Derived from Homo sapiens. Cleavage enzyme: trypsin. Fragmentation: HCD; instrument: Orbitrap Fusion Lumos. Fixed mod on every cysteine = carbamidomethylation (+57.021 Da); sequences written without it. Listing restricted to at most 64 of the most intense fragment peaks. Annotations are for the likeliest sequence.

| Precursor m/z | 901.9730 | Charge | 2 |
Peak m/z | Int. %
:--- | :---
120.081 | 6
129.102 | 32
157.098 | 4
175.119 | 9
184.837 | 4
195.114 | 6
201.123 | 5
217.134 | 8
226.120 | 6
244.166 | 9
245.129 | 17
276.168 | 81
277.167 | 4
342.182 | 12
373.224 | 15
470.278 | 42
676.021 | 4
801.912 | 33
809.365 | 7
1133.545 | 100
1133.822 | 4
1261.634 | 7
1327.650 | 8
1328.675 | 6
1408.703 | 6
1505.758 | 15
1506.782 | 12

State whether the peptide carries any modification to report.
No, none.

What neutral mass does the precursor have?
1801.931 Da. Working: subtract the proton mass 1.00728 from the m/z, then multiply by 2.

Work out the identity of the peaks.
175.119 is y1 +R, 276.168 is y2 +T, 809.365 is y7, 1133.545 is y10 +PQV, 1261.634 is y11 +K, 1408.703 is y12 +F, 1505.758 is y13 +P, 801.912 is y14²⁺ +P, 201.123 is b2 +LS, 195.114 is int. PP, 217.134 is int. PF-CO, 226.120 is int. PQ, 245.129 is int. PF, 342.182 is int. PPF, 373.224 is int. PFK, 470.278 is int. PPFK, 120.081 is F immonium

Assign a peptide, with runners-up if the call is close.
LSPPFKPQVTSETDTR (99%)

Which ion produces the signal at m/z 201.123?
The peak at m/z 201.123 is b2: the first 2 residues (LS), charge 1+.

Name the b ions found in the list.
b2.

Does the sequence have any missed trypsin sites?
No, none.

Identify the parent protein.
RAC-alpha serine/threonine-protein kinase (AKT1, P31749), residues 421 to 436.